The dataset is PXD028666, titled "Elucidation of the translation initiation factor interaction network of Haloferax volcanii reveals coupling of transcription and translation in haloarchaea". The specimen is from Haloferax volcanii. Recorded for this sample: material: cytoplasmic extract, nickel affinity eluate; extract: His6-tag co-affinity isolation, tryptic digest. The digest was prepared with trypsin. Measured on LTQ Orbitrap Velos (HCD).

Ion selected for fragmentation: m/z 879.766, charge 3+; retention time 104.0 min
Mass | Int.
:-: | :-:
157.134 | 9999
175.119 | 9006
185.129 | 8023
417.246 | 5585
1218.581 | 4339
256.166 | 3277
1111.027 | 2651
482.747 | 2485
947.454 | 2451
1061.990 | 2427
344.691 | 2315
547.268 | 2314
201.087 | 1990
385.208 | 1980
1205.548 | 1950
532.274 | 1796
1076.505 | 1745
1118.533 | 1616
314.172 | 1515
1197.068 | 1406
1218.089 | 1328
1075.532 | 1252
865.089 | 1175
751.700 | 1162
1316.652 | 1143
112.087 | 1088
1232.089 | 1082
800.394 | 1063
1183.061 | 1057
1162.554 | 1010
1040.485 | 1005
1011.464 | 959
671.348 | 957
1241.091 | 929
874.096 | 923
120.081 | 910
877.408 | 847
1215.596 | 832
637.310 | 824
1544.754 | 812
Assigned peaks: 112.087 imm. R-NH3; 120.081 imm. F; 157.134 a2; 175.119 y1; 185.129 b2; 201.087 int(AE); 256.166 b3; 314.172 int(LAE); 344.691 y5++; 385.208 b4; 417.246 y3; 482.747 y7++; 532.274 y4; 547.268 y8++; 671.348 y5-NH3; 800.394 y6-NH3; 874.096 prec-NH3+++; 877.408 y14++; 947.454 y7-NH3; 1011.464 y16-NH3++; 1061.990 y17-NH3++; 1076.505 y8-NH3; 1111.027 b19++; 1118.533 y18-NH3++; 1183.061 y19-NH3++; 1205.548 y9-NH3; 1215.596 b11; 1218.089 y20-H2O++; 1218.581 y20-NH3++; 1232.089 b21++; 1316.652 b12; 1544.754 b14
Putative IDs:
1. ALAELTERD(-18.01)YATVEEFERDLER [0.75]
2. none of these [0.25]